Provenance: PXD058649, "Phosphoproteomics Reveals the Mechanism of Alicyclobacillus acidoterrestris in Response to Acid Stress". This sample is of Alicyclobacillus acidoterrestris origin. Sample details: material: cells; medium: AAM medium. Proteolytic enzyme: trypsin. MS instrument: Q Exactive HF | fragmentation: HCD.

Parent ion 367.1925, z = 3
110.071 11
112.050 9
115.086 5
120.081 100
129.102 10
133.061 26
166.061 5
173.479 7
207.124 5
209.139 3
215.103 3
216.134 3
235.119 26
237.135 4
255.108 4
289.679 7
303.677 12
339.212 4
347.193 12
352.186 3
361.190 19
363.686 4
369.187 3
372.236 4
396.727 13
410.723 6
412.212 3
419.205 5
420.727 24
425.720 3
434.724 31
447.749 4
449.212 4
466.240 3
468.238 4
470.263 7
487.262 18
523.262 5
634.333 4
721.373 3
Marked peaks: 133.061 [y_1 +N]; 369.187 [y_3 +HV]; 466.240 [y_4 +P]; 419.205 [b_3 +FDR]; 634.333 [b_5 +SK]; 434.724 [b_7++ +PH]; 215.103 [y_2-NH3]; 449.212 [y_4-NH3]; 410.723 [y_7-NH3++]; 468.238 [y_8-NH3++]; 425.720 [b_7-H2O++]; 361.190 [p-H2O+++]; 207.124 [int(PH-CO)]; 209.139 [int(HV-CO)]; 216.134 [int(SK)]; 235.119 [int(PH)]; 237.135 [int(HV)]; 372.236 [int(RSK)]; 487.262 [int(DRSK)]; 110.071 [immonium H]; 120.081 [immonium F]
Candidate sequences:
#1 FDRSKPHVN	near certain, 99%
Formula: C48H74N16O14
Theoretical neutral mass: 1098.5570 Da
Mass error: -1.2 ppm
Bond coverage: 5 of 8
Protein: Elongation factor Tu (tuf, T0D867)
Residues: 6-14
Organism: Alicyclobacillus acidoterrestris
Observed mass: 1098.556 Da
Cleavage: one end was not made by the enzyme